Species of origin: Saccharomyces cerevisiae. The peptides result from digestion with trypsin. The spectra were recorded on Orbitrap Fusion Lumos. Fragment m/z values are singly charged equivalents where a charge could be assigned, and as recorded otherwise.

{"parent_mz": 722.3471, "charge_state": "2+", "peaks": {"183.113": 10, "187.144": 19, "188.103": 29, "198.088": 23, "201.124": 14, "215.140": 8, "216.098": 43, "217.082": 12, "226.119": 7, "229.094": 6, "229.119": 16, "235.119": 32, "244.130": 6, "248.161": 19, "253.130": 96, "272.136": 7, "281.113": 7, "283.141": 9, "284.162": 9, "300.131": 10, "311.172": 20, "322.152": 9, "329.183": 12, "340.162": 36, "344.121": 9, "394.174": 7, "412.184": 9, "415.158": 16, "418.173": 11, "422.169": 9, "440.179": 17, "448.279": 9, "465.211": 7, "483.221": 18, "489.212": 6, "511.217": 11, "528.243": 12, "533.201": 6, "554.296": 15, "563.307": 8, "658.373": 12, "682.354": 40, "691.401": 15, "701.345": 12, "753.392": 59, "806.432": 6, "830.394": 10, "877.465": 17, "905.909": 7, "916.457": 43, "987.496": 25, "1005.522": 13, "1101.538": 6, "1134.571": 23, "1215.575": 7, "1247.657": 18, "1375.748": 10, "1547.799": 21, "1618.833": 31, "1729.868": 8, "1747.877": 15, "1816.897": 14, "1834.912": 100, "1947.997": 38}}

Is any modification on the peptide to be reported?
No modification to report.

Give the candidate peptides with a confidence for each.
LDGGNAYAGATISPH
Match probability: 0.99
Other possibilities: none

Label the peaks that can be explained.
y2+ 253.130 | y3+ 340.162 | y5+ 554.296 | y7+ 682.354 | y8+ 753.392 | y9+ 916.457 | y10+ 987.496 | y11+ 1101.538 | y13+ 1215.575 | b2+ 229.119 | b6+ 528.243 | y2-H2O+ 235.119 | y3-H2O+ 322.152 | b5-NH3+ 440.179 | b6-NH3+ 511.217 | a2+ 201.124 | internal GGN 229.094 | internal GGNA 300.131 | internal DGGN 344.121

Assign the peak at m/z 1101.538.
m/z 1101.538 corresponds to y11+, i.e. the last 11 residues (NAYAGATISPH), charge 1+.

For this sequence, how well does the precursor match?
The mass error is +0.4 ppm, as the calculated m/z is 722.3468.

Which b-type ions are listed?
b2 and b6.

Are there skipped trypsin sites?
The peptide contains none.